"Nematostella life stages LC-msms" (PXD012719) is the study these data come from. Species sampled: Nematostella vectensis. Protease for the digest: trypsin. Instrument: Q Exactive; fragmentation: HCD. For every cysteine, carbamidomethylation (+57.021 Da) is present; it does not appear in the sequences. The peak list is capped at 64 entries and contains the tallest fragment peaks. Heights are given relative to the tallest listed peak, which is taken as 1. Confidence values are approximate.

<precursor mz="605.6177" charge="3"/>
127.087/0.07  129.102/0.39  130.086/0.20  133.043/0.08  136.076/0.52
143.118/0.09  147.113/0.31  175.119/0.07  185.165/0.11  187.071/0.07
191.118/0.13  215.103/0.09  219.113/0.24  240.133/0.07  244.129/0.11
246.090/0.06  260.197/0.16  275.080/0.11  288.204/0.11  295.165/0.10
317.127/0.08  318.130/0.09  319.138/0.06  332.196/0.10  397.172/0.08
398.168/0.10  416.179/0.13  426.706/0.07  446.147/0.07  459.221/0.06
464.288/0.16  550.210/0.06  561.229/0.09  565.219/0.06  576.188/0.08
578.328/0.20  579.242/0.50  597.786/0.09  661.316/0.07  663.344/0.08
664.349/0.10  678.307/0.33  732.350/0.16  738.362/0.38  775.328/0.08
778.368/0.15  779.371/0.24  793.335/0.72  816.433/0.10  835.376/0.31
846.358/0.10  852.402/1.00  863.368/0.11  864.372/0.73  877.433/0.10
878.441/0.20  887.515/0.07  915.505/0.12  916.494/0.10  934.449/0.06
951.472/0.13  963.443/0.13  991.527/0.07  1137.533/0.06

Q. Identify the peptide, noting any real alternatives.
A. KDGDYVDAVNCNGFIK [secure]

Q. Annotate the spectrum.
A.
m/z 147.113: y1
m/z 260.197: y2
m/z 464.288: y4
m/z 578.328: y5
m/z 738.362: y6
m/z 852.402: y7
m/z 426.706: y7++
m/z 951.472: y8
m/z 1137.533: y10
m/z 244.129: b2
m/z 416.179: b4
m/z 579.242: b5
m/z 678.307: b6
m/z 793.335: b7
m/z 397.172: b7++
m/z 864.372: b8
m/z 963.443: b9
m/z 129.102: y1-H2O
m/z 130.086: y1-NH3
m/z 835.376: y7-NH3
m/z 934.449: y8-NH3
m/z 398.168: b4-H2O
m/z 561.229: b5-H2O
m/z 775.328: b7-H2O
m/z 846.358: b8-H2O
m/z 187.071: internal DA
m/z 215.103: internal VD
m/z 275.080: internal NC
m/z 319.138: internal NGF
m/z 446.147: internal NCNG
m/z 133.043: Imm-C(cam)
m/z 136.076: Imm-Y

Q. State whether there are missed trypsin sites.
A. n = 1; after K1.

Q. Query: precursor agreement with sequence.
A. The calculated m/z is 605.6174, so the error is +0.4 ppm.

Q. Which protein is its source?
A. Chitin-binding type-2 domain-containing protein (NEMVEDRAFT_v1g180912, A7RQV4), residues 458 to 473.

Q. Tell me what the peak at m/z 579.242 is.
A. You are looking at b5 at m/z 579.242, which corresponds to the first 5 residues (KDGDY), charge 1+.